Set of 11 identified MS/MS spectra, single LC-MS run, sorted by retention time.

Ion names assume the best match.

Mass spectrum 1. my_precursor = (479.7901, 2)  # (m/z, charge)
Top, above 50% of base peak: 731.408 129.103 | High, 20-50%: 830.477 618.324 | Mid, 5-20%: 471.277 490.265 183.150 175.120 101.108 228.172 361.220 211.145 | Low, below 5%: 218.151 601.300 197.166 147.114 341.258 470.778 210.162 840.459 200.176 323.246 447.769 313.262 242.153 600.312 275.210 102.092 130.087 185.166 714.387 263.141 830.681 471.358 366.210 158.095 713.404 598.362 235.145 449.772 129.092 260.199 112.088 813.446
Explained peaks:
y1: 175.120
y3: 361.220
y4: 490.265
y5: 618.324
y6: 731.408
y6^2+: 366.210
y7: 830.477
b2: 228.172
b3: 341.258
b5: 598.362
y1-NH3: 158.095
y5-H2O: 600.312
y5-NH3: 601.300
y6-H2O: 713.404
y6-NH3: 714.387
y7-NH3: 813.446
b2-H2O: 210.162
b2-NH3: 211.145
b3-H2O: 323.246
a1: 101.108
a2: 200.176
a3: 313.262
precursor-NH3^2+: 471.277
int. IQ: 242.153
imm(R-NH3): 112.088
Possible sequences:
1. KVIQESVR - high, 99%

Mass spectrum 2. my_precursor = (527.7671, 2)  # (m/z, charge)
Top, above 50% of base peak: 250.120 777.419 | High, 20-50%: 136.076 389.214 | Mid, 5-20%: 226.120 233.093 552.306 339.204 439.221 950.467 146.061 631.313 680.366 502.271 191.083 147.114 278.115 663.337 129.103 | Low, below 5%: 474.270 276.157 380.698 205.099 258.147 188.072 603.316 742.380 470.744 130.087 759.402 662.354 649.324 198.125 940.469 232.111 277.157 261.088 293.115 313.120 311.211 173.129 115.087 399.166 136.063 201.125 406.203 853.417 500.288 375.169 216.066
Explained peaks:
y1: 147.114
y2: 276.157
y3: 439.221
y4: 552.306
y5: 680.366
y6: 777.419
y6^2+: 389.214
y7^2+: 470.744
b2: 278.115
b3: 375.169
y1-H2O: 129.103
y1-NH3: 130.087
y2-H2O: 258.147
y5-H2O: 662.354
y5-NH3: 663.337
y6-H2O: 759.402
y6-NH3^2+: 380.698
b2-NH3: 261.088
a2: 250.120
int. PQ-CO: 198.125
int. PQ: 226.120
int. IY: 277.157
int. YE: 293.115
int. PQI: 339.204
int. IYE: 406.203
int. YPQI: 502.271
int. PQIYE: 631.313
imm(Y): 136.076
Possible sequences:
1. NYPQIYEK - high, 99%

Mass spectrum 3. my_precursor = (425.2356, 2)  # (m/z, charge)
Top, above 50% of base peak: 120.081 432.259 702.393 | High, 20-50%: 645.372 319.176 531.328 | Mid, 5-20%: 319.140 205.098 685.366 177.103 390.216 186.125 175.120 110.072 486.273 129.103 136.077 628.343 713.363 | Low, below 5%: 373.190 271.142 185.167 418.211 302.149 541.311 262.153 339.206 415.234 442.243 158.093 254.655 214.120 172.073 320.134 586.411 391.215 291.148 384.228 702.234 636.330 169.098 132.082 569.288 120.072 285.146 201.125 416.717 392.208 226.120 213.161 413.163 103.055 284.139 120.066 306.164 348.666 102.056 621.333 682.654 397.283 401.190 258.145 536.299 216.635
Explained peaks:
y1: 175.120
y2: 262.153
y3: 319.176
y4: 432.259
y4^2+: 216.635
y5: 531.328
y6: 645.372
y7: 702.393
b2: 205.098
b3: 319.140
b4: 418.211
y1-NH3: 158.093
y3-NH3: 302.149
y4-NH3: 415.234
y6-NH3: 628.343
y7-NH3: 685.366
a2: 177.103
a3: 291.148
a4: 390.216
precursor-NH3^2+: 416.717
int. GN: 172.073
int. VL-CO: 185.167
int. NV-CO: 186.125
int. VL: 213.161
int. NV: 214.120
int. LGS: 258.145
int. GNV: 271.142
int. GNVL: 384.228
imm(F): 120.081
Possible sequences:
1. FGNVLGSR - high, 99%

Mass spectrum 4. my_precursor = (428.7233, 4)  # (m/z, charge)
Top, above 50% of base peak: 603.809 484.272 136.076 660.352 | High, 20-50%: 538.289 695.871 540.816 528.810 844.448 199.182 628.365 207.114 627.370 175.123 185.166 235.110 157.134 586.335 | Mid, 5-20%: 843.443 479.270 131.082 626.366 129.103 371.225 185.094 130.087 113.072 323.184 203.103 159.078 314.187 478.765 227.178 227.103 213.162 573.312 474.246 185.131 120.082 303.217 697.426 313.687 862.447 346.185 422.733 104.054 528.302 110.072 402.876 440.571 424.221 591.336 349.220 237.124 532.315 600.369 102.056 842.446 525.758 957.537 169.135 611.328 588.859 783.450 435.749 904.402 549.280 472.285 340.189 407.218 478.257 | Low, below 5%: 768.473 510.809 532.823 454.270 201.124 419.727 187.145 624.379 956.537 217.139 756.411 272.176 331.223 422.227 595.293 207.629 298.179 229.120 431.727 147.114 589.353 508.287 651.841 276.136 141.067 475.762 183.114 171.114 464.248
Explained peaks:
y1: 175.123
y2: 303.217
y7: 862.447
y7^2+: 431.727
y8^3+: 340.189
y9^2+: 538.289
y10^2+: 603.809
y10^3+: 402.876
y11^2+: 660.352
y11^3+: 440.571
y12^2+: 695.871
y12^3+: 464.248
b2: 159.078
b9^2+: 474.246
y3-H2O^2+: 207.629
y10-NH3^2+: 595.293
y11-NH3^2+: 651.841
b2-H2O: 141.067
a2: 131.082
precursor-H2O^4+: 424.221
imm(E): 102.056
imm(M): 104.054
imm(F): 120.082
imm(Y): 136.076
Possible sequences:
1. GTYALMGRPGFEEKR - high, 99%

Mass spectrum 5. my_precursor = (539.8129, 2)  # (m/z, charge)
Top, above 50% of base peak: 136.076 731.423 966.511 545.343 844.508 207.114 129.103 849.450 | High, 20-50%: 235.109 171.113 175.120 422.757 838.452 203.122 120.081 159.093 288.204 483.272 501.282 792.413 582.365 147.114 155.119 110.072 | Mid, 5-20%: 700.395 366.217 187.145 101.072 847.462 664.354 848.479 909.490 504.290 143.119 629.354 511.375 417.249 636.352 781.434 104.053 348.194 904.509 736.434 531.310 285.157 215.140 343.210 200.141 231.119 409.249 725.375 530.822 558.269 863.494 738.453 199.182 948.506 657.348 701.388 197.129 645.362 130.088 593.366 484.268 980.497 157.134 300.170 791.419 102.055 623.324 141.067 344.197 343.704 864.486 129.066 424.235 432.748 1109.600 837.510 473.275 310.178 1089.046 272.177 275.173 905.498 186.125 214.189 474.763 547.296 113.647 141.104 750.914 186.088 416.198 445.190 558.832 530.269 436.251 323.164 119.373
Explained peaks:
y1: 175.120
y2: 288.204
y3: 417.249
y4: 545.343
y5: 731.423
y5^2+: 366.217
y6: 844.508
y6^2+: 422.757
y7^2+: 504.290
b2: 235.109
b3: 348.194
b6: 791.419
a2: 207.114
imm(E): 102.055
imm(Y): 136.076
imm(W): 159.093
Possible sequences:
1. AYLWKEIR - high, 99%
Apparently also in the isolation window: IGAGGMAIVYK (2+, m/z 540.30): y1 147.114, b2 171.113, y2 310.178, y3 409.249, b7 558.269, y5 593.366, y7 781.434, y8 838.452, y9 909.490, y10 966.511

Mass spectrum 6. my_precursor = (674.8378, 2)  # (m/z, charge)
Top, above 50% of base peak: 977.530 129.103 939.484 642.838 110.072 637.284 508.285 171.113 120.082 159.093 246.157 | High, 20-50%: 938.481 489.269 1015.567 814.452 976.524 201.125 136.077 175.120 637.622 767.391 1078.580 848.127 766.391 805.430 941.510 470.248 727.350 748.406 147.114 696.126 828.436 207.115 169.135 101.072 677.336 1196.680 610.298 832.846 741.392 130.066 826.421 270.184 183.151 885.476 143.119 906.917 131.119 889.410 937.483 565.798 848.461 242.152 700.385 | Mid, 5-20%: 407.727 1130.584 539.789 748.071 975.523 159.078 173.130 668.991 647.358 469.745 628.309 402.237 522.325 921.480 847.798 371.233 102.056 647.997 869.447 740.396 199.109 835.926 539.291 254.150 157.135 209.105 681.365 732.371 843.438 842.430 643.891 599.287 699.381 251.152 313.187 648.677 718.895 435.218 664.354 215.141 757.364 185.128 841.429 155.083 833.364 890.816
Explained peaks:
y1: 175.120
y5: 677.336
y6: 805.430
y8: 1015.567
y8^2+: 508.285
y9: 1130.584
y9^2+: 565.798
b2-CH4SO: 155.083
precursor-CH4SO^2+: 642.838
imm(E): 102.056
Possible sequences:
1. AM(ox)DPLKELMER - fairly high, 90%
Apparently also in the isolation window: VAVTPLGVSSGFGR (2+, m/z 673.88): b2 171.113, b3 270.184, b4 371.233, y6 610.298, y8 766.391, y10 976.524

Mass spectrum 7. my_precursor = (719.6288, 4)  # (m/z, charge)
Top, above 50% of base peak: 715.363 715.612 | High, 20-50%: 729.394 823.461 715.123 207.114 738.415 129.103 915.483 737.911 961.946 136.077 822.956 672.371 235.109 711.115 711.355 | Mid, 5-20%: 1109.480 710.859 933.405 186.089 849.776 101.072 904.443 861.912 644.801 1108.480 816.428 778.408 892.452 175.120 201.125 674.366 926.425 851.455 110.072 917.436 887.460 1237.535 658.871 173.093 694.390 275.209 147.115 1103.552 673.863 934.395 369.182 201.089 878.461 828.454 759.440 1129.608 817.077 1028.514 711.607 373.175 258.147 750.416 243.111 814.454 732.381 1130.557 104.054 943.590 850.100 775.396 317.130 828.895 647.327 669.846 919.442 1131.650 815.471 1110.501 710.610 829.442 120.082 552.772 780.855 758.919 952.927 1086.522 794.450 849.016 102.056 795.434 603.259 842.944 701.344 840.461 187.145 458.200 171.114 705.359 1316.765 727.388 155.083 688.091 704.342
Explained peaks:
y1: 147.115
y2: 275.209
y9: 943.590
y11: 1131.650
y13^2+: 658.871
y14^2+: 694.390
y15^2+: 737.911
y16^2+: 794.450
y17^2+: 822.956
y19^2+: 915.483
b10: 933.405
y1-H2O: 129.103
y15-NH3^2+: 729.394
y17-NH3^2+: 814.454
y18-NH3^2+: 878.461
y24-NH3^2+: 1129.608
a2: 171.114
precursor-H2O^4+: 715.123
precursor-NH3^4+: 715.363
int. GQG: 243.111
int. GSL: 258.147
imm(Q): 101.072
imm(M): 104.054
precursor-NH3^4+ M+1: 715.612
y15^2+ M+1: 738.415
y17^2+ M+1: 823.461
Possible sequences:
1. TPGVDMSTGSLGQGLSAANGMALAGKLDKK - fairly high, 90%

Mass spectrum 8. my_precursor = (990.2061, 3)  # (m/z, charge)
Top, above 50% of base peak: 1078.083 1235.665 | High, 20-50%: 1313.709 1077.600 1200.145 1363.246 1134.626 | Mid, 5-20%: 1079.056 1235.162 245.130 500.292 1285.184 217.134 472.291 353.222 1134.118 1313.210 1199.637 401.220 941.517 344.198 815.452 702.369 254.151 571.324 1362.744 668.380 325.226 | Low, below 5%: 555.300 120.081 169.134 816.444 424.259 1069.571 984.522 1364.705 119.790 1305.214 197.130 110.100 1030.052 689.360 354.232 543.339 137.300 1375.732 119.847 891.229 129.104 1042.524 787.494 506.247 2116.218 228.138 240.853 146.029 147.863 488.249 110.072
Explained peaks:
y13: 1375.732
y22^2+: 1134.118
y23^2+: 1199.637
y24^2+: 1235.162
y26^2+: 1313.210
y27^2+: 1362.744
b2: 245.130
b3: 344.198
b4: 401.220
b5: 500.292
b6: 571.324
b7: 702.369
b8: 815.452
a2: 217.134
a5: 472.291
precursor-NH3^3+: 984.522
int. PVG: 254.151
int. PVGV: 353.222
int. PVGVA: 424.259
int. PVGVAM: 555.300
imm(F): 120.081
Possible sequences:
1. FPVGVAMLPGNVRPGTPTGGGNLYIINTR - fairly high, 90%

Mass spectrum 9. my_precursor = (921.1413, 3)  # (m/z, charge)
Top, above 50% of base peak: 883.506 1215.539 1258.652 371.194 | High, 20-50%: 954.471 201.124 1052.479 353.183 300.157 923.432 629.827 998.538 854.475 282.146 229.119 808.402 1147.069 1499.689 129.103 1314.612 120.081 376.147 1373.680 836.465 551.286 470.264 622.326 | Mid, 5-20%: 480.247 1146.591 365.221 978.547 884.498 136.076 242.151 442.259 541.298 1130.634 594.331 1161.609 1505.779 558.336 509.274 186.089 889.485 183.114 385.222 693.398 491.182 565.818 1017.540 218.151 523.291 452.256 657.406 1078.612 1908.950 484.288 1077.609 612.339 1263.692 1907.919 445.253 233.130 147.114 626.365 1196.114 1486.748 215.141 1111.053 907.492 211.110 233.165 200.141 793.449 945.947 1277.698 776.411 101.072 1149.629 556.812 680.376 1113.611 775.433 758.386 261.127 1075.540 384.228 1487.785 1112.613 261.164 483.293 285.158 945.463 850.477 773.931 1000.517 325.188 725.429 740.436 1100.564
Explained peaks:
y1: 147.114
y2: 218.151
y3: 365.221
y3^2+: 183.114
y4: 480.247
y5: 551.286
y6: 622.326
y7: 808.402
y8: 923.432
y9: 1052.479
y10: 1215.539
y11: 1314.612
y13: 1499.689
y17: 1907.919
y17^2+: 954.471
y19^2+: 1075.540
y20^2+: 1111.053
y21^2+: 1146.591
y22^2+: 1196.114
b2: 229.119
b3: 300.157
b4: 371.194
b5: 470.264
b6: 541.298
b7: 612.339
b8: 740.436
b9: 854.475
b12: 1149.629
b16^2+: 773.931
y1-H2O: 129.103
y2-H2O: 200.141
y17-H2O^2+: 945.463
y17-NH3^2+: 945.947
y24-NH3^2+: 1258.652
b2-H2O: 211.110
b3-H2O: 282.146
b4-H2O: 353.183
b5-H2O: 452.256
b6-H2O: 523.291
b7-H2O: 594.331
b9-H2O: 836.465
a2: 201.124
int. GQ: 186.089
int. TI: 215.141
int. VAA: 242.151
int. GQV: 285.158
int. AAKN: 385.222
imm(Q): 101.072
imm(F): 120.081
imm(Y): 136.076
Possible sequences:
1. EVAAVAAKNPPTIGQVYEDWAADFAK - high, 99%
Apparently also in the isolation window: ELYKNQLQLFLDPYDPEVLAQAR (3+, m/z 921.83): y4 445.253, y5 558.336, y6 657.406, y8 883.506, b7 889.485, y9 998.538, b8 1017.540, b9 1130.634, b10 1277.698, y12 1373.680

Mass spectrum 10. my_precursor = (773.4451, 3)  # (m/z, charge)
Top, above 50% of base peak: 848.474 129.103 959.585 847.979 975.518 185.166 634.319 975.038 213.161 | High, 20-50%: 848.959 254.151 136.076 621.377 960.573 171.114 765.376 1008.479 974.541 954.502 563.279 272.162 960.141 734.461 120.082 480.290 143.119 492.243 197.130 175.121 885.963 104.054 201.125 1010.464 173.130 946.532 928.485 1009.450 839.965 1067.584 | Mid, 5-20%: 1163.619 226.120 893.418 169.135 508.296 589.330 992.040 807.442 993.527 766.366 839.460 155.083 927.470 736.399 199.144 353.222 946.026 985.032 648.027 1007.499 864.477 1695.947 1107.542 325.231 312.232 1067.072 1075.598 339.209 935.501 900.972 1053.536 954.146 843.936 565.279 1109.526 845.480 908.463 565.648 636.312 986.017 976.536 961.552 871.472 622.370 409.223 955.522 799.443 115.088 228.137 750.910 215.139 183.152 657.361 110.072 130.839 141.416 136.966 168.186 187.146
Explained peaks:
y5: 589.330
y6: 736.399
y7: 807.442
y8: 954.502
y9: 1067.584
y14^2+: 799.443
y15^2+: 847.979
y17^2+: 946.026
y18^2+: 974.541
b2: 171.114
b3: 272.162
y1-H2O: 129.103
y15-NH3^2+: 839.460
b3-H2O: 254.151
b4-H2O: 353.222
a2: 143.119
imm(F): 120.082
y15-NH3^2+ M+1: 839.965
y15^2+ M+1: 848.474
y17^2+ M+1: 946.532
y18^2+ M+1: 975.038
Possible sequences:
1. VATVGPVPVLNGFIFAFGEQKK - high, 99%
Apparently also in the isolation window: IVVAYDKTGKPITTHDLEVDGAMAAWMR (4+, m/z 772.90): y1 175.121, b2 213.161, b3 312.232, y3 492.243, y4 563.279, y5 634.319, y8 893.418

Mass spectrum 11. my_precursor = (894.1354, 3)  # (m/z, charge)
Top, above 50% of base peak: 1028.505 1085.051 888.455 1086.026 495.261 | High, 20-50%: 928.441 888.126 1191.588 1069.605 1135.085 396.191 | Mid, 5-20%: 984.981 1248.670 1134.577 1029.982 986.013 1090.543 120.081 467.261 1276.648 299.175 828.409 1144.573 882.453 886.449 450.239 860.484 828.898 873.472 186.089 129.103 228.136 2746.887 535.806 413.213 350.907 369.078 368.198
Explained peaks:
y14^2+: 828.409
y16^2+: 928.441
y17^2+: 984.981
y18^2+: 1028.505
y19^2+: 1085.051
y20^2+: 1134.577
y21^2+: 1191.588
y23^2+: 1276.648
b2: 186.089
b3: 299.175
b4: 413.213
y10-NH3: 1144.573
b4-NH3: 396.191
b5-NH3: 495.261
precursor-H2O^3+: 888.126
precursor-NH3^3+: 888.455
int. LN: 228.136
y20^2+ M+1: 1135.085
Possible sequences:
1. QGLNVISIAEEMAYPYAREEGLAR - fairly high, 90%

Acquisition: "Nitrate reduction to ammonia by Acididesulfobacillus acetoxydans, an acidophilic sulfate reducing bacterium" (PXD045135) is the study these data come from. Sample from Acididesulfobacillus acetoxydans. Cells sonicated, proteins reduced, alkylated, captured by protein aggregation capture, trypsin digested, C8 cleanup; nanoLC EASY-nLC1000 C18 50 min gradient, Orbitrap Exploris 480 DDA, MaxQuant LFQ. Protease: trypsin. Fragment spectra were generated by HCD and measured on Orbitrap Exploris 480.